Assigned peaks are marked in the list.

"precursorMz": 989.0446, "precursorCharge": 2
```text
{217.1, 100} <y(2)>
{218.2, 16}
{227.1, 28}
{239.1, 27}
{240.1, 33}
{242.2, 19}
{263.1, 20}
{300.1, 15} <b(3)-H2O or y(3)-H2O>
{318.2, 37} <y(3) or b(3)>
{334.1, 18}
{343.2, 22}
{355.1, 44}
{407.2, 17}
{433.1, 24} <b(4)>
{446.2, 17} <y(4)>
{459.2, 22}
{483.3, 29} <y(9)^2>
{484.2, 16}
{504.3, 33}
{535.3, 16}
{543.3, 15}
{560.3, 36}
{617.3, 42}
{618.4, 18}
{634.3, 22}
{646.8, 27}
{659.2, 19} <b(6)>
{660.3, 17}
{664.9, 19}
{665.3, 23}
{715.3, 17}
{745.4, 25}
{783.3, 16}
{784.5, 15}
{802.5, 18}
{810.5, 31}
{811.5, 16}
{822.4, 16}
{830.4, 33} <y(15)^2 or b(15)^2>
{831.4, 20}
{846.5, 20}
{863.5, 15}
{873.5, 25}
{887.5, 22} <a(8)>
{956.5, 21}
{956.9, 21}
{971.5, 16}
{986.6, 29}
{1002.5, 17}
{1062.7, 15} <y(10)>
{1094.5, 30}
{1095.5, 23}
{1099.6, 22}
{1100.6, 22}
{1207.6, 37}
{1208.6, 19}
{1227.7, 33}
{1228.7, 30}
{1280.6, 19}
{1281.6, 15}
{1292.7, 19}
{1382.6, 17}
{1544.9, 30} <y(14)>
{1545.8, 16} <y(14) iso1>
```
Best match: VAFDPEQKPLHGVLKTPT
Confidence in the match: almost certain
Mods: none; Calculated mass: 1976.0731 Da; Cleavage: one end was not made by the enzyme

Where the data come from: Sampled organism(s): Homo sapiens. Streptavidin-agarose affinity purification of biotinylated proteins from one 15 cm dish; on-bead tryptic digestion; LC-MS/MS on LTQ Orbitrap with 45 or 60 min gradients; MaxQuant analysis. Conditions of this sample: strain: HEK293A; material: cells; genotype: co-transfected NTD-RRP1B and CTD-PP1g split TurboID; treatment: biotin labeling; time: 4 h biotin labeling; extract: streptavidin affinity purification, on-bead digestion. For digestion, trypsin was used. Recorded with HCD fragmentation (instrument: LTQ Orbitrap). Fragment masses are of low resolution, good to about 0.5 m/z.